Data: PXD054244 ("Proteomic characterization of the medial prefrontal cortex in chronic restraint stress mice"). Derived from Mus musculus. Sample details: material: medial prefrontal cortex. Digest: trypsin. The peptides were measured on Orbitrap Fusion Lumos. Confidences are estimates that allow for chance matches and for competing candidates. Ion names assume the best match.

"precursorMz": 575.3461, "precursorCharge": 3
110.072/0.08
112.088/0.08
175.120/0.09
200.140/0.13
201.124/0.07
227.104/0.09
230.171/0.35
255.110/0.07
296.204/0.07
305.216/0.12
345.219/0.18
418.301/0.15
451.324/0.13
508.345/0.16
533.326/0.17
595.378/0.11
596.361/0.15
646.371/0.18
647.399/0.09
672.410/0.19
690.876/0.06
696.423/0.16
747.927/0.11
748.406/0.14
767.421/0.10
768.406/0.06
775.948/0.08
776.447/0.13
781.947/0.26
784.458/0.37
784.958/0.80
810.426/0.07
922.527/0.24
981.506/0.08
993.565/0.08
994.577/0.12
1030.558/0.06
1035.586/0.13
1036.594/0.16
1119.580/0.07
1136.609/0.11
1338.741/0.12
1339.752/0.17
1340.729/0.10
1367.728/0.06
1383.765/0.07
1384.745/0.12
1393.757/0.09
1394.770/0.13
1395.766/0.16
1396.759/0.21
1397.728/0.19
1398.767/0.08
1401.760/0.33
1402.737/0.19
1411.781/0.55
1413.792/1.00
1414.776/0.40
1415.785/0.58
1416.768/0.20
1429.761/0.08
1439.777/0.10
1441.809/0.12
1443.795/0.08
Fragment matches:
112.088,R-NH3 immonium
305.216,tag ion
345.219,b3++
418.301,b1+
451.324,y1+
508.345,y2+
533.326,b2+
595.378,y3+
596.361,y8++
672.410,b3-NH3+
696.423,y4+
922.527,y6+
Putative IDs:
* [TMTpro]-IDRLPETSGK[TMTpro]	high
Modifications: a TMTpro tag on the N-terminus and a TMTpro tag on K10; Formula: C63[13C]14H132N16[15N]4O23; Precursor mass error: +2.3 ppm; Matched intensity: 16%; Bond coverage: 8 of 9; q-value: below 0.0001; Protein match: Spectrin beta chain (Sptbn4, Q8VIE5); Taxon: Mus musculus; Observed mass: 1723.016 Da